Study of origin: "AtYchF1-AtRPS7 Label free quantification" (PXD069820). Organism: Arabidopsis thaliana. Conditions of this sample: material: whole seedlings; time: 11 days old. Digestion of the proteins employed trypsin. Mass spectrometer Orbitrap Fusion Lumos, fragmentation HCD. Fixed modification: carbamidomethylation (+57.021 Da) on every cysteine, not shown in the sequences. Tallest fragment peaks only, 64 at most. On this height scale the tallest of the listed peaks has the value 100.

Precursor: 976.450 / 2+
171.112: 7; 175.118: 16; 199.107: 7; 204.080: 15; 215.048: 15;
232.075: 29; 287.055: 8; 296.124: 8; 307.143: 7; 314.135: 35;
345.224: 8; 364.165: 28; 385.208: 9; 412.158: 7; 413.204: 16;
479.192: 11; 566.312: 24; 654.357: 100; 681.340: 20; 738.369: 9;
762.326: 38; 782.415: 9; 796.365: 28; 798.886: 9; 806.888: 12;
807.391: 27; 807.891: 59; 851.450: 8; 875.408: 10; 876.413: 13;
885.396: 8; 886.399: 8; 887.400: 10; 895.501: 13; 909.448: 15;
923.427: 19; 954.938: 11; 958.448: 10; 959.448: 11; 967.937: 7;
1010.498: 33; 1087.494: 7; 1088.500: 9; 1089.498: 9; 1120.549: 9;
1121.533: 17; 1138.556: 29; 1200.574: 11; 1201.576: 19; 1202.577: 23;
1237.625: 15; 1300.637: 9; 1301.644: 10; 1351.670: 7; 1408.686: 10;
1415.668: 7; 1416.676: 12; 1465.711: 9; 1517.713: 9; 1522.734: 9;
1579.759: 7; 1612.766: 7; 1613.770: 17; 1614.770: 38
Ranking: {"SGGGGGGGGGNVQTIDDFMLR": 0.99}
Elemental formula: C79H126N26O30S
Intensity explained: 25%
Fragment matches: 175.12 y1; 566.31 y4; 681.34 y5; 796.37 y6; 909.45 y7; 1010.50 y8; 1138.56 y9; 1237.63 y10; 1351.67 y11; 1408.69 y12; 1465.71 y13; 1522.73 y14; 1579.76 y15; 1120.55 y9-H2O; 1121.53 y9-NH3; 412.16 b7-H2O; 967.94 p-NH3^2+